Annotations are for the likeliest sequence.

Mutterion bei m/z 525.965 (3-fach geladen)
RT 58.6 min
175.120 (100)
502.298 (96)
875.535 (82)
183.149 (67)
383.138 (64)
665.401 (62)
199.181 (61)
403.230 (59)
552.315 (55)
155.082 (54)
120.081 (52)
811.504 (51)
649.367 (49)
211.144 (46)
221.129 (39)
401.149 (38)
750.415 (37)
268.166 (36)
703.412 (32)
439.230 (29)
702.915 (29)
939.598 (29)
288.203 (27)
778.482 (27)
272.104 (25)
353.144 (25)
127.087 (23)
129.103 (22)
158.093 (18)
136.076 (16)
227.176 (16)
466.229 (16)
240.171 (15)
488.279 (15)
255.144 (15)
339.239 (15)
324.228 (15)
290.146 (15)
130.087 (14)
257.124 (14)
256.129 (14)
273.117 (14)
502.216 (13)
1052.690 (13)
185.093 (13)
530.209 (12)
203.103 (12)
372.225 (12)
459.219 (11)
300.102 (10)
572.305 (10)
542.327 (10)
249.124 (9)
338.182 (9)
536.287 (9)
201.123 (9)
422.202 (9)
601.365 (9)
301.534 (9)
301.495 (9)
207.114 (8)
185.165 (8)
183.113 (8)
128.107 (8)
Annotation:
imm. Y	136.08
y1-NH3	158.09
y1	175.12
b2-H2O	185.09
b2	203.10
b3-H2O	256.13
int(AAN)	257.12
int(PLL)	324.23
y2	338.18
y3-NH3	422.20
y3	439.23
b5	459.22
y4	552.32
b6	572.31
y5	665.40
y6	778.48
y7	875.54
Match: TTAANLEPLLLTYR, probability 0.99
Modifications: none; Calculated monoisotopic mass: 1574.8668 Da; Share of listed intensity explained: 28%; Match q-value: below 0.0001; Stretches of unproven order: A3-N5

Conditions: Taxon: Streptomyces peucetius subsp. caesius. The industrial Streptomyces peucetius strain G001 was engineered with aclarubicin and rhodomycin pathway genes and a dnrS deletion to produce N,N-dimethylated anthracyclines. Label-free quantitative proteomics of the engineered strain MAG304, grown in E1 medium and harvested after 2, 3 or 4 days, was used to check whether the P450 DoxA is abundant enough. enzyme=trypsin. The instrument in this experiment was Q Exactive HF; ions were fragmented by HCD.